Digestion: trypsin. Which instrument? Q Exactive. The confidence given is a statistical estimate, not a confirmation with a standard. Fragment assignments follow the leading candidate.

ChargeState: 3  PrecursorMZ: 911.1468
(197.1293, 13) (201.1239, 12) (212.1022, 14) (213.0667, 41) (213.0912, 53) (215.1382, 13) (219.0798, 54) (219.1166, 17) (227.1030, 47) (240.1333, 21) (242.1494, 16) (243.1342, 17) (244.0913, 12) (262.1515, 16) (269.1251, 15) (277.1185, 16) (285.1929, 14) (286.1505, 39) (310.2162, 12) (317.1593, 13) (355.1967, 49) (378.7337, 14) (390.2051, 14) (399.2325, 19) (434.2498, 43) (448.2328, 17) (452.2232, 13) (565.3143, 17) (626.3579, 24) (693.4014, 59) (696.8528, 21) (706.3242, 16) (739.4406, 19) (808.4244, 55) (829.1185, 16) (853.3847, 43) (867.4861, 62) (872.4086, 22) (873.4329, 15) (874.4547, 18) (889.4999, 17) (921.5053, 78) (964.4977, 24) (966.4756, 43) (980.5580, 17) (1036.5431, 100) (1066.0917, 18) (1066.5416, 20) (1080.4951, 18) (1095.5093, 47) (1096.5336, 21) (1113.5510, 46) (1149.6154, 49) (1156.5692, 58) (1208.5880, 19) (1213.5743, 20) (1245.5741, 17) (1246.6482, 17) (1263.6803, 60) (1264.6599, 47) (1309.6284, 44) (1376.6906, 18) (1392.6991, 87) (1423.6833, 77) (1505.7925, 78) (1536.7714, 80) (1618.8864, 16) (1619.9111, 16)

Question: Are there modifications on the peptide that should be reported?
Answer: Negative.

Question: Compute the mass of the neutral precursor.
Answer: That works out to 2730.419 Da: (m/z − 1.00728) × 3.

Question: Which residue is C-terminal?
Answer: Arginine (R)

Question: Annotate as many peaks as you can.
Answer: y3 +NYR (452.2232); y4 +L (565.3143); y5 +K (693.4014); y6 +D (808.4244); y7 +I (921.5053); y8 +D (1036.5431); y9 +L (1149.6154); y10 +N (1263.6803); y11 +E (1392.6991); y11^2 (696.8528); y12 +I (1505.7925); y13 +I (1618.8864); y18^2 (1066.0917); y21^3 +PEK (829.1185); b8 (872.4086); b10 +LQ (1113.5510); y10-NH3 (1246.6482); b10-NH3 (1096.5336); a2 (219.0798); internal-PEK (355.1967)

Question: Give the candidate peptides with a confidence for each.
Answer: {"DMPEKTAVLQIIENLDIDKLNYR": 0.99}